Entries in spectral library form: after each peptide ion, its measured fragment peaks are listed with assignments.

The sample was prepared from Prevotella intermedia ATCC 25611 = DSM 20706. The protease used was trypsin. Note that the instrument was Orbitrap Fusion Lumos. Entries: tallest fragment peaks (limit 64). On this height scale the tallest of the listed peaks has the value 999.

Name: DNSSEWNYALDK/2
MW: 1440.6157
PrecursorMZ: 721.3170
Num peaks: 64
110.07 119
120.08 134
129.07 72
129.10 229 y1-H2O
130.09 114 y1-NH3
136.08 204 imm Y
143.04 92
147.11 356 y1
157.06 119
159.09 184 imm W
181.10 108
185.06 316
195.04 116
202.08 309 a2
212.07 230 b2-H2O
213.05 386 b2-NH3
213.09 66
217.08 84 int(SE)
226.12 91
230.08 999 b2
237.09 70
237.12 70
244.13 122 y2-H2O
250.12 64 int(NY-CO)
254.08 73
260.20 73
262.14 488 y2
268.09 60
278.11 146 int(NY)
282.07 105
286.10 100
289.11 60 a3
299.10 275 b3-H2O
300.08 83 b3-NH3
301.13 111 int(WN)
317.11 213 b3
341.11 141
349.15 166 int(NYA)
351.09 116
359.12 129
368.12 123
369.11 174
375.22 401 y3
386.13 146 b4-H2O
412.16 78 int(EWN-H2O)
430.17 70 int(EWN)
446.26 534 y4
464.19 68 int(WNY)
498.15 84
515.17 102 b5-H2O
609.33 358 y5
615.35 91
664.83 76
723.37 568 y6
812.45 127
813.45 173
872.52 71
909.45 790 y7
1020.48 104 y8-H2O
1038.49 333 y8
1125.52 378 y9
1195.54 64 y10-NH3
1212.55 298 y10
1213.56 368 y10 M+1
Confidence: high, 99%

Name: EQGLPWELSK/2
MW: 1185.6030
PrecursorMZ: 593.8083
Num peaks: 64
86.10 193 imm L/I
102.05 48 a1
129.07 115
129.10 60 y1-H2O
130.09 35 y1-NH3
136.08 33
143.12 81
147.08 48
147.11 60 y1
169.13 69
183.15 194 int(LP-CO)
185.16 72
195.08 22
197.13 110
201.12 20 int(LS)
211.14 107 int(LP)
212.10 35
213.16 40
216.13 24 y2-H2O
218.15 53
222.09 33
223.07 27
234.14 59 y2
240.10 230 b2-H2O
241.08 40 b2-NH3
256.14 44 int(PW-CO)
258.11 65 b2
280.09 28
284.14 86 int(PW)
297.12 497 b3-H2O
310.21 42
315.13 89 b3
317.22 26
324.23 53
347.23 70 y3
365.18 32
380.21 121 y6(2+)
382.21 135
400.22 23
410.20 19 b4-H2O
413.18 220 int(PWE)
458.26 29 y4-H2O
476.27 104 y4
478.21 20
480.28 47
520.28 28 y9-H2O(2+)
526.27 106 int(LPWE)
544.33 222
577.27 20
583.29 25
608.38 23
613.30 51 int(PWELS)
643.34 23
662.35 85 y5
693.40 41
696.37 21
741.39 28 y6-H2O
759.40 999 y6
764.43 179
870.51 21
877.51 311
929.51 196 y8
990.60 135
1087.65 47
Confidence: high, 99%

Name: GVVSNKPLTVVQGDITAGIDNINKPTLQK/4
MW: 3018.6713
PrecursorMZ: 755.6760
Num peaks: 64
129.10 761 a2
136.08 128
147.11 118 y1
157.10 353 b2
201.12 87 int(TV)
211.14 82 int(PL)
226.12 91
228.13 193 int(VQ)
243.15 84 int(NK)
256.17 158 b3
258.15 139 y2-NH3
275.17 99 y2
301.11 150 int(QGD)
369.18 181
400.18 109 int(VQGD)
414.20 90 int(QGDI)
429.25 96 int(VSNK)
439.76 155 b9-H2O(2+)
440.21 124 b5-NH3
440.25 92 b9-NH3(2+)
480.21 151
489.30 142
497.24 99
575.25 111
585.34 86 b6
586.36 579 y5
636.68 123
641.36 135
670.88 215 y12(2+)
706.40 394 y13(2+)
714.45 114 y6
722.42 200
740.43 239
757.43 414
795.47 135 b8
813.47 210 y15(2+)
828.50 393 y7
839.50 275
870.98 125 y16(2+)
878.51 418 b9-H2O
896.52 450 b9
899.49 999 y17(2+)
938.56 79
941.58 85 y8
946.01 82
954.51 111 y18-H2O(2+)
955.01 461 y18-NH3(2+)
955.88 86
963.52 474 y18(2+)
967.56 87
977.58 200 b10-H2O
995.59 778 b10
1013.05 265 y19(2+)
1055.62 245 y9
1094.66 247 b11
1153.63 144 b23(2+)
1170.65 460 y10
1218.18 196 y23(2+)
1283.72 99
1340.75 478 y12
1394.76 115 b14
1411.79 235 y13
1512.84 159 y14
1513.84 185 y14 M+1
Confidence: high, 99%

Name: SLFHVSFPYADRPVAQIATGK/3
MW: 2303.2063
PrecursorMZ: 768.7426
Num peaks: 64
110.07 592 imm H
120.08 585 imm F
129.10 332 y1-H2O
130.09 126 y1-NH3
136.08 141 imm Y
147.11 240 y1
173.13 351 a2
201.12 221 b2
204.13 444 y2
209.14 239 int(HV-CO)
217.10 108 int(SF-H2O)
235.11 224 int(SF)
237.13 277 int(HV)
244.13 122
257.14 135 int(FH-CO)
263.10 620
285.13 324 int(FH)
305.18 472 y3
360.16 110
362.17 328
367.20 109
376.22 271 y4
384.20 146 int(FHV)
457.26 296 a4
485.25 602 b4
507.23 100
556.32 140 a5
584.32 369 b5
653.02 179 y18(3+)
653.35 473
671.35 115 b6
702.37 182
735.89 110
743.90 367 y14(2+)
744.40 480 y14(2+) M+1
745.80 130
800.41 135 b7-H2O
802.35 211
816.28 136
817.44 132 y15(2+)
817.94 219 y15(2+) M+1
860.95 490 y16(2+)
861.45 999 y16(2+) M+1
880.39 155
908.46 150 b16(2+)
908.96 260 b16(2+) M+1
910.49 414 y17(2+)
910.99 742 y17(2+) M+1
923.91 516
965.50 106
973.44 310
979.02 132 y18(2+)
979.52 253 y18(2+) M+1
1023.48 101
1053.05 106
1062.42 155
1133.46 215
1232.60 99
1233.60 118
1270.52 235
1416.74 140
1486.80 197 y14
1487.80 269 y14 M+1
1490.60 185
Confidence: high, 99%

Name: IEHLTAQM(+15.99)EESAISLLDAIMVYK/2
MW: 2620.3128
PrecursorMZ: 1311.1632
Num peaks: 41
108.58 74
110.07 289 imm H
116.37 96
128.37 101
129.10 177 y1-H2O
130.09 133 y1-NH3
136.08 111 imm Y
136.28 104
169.97 105
178.25 872
207.71 118
222.30 107
251.15 152 int(HL)
292.17 140 y2-H2O
293.53 117
310.18 526 y2
348.63 138
380.19 999 b3
408.19 137
409.25 241 y3
414.36 147
465.28 305 a4
493.28 385 b4
524.06 132
540.29 462 y4
554.51 138
594.32 194 b5
614.78 136
665.36 360 b6
724.41 260 y6
769.86 163 b14-H2O(2+)
778.87 198 b14(2+)
793.42 229 b7
826.40 163 b15-H2O(2+)
839.44 232 y7
949.47 236 b17(2+)
949.96 195
975.98 190 b18-H2O(2+)
1153.64 155
1173.18 157
1190.58 145
Confidence: high, 99%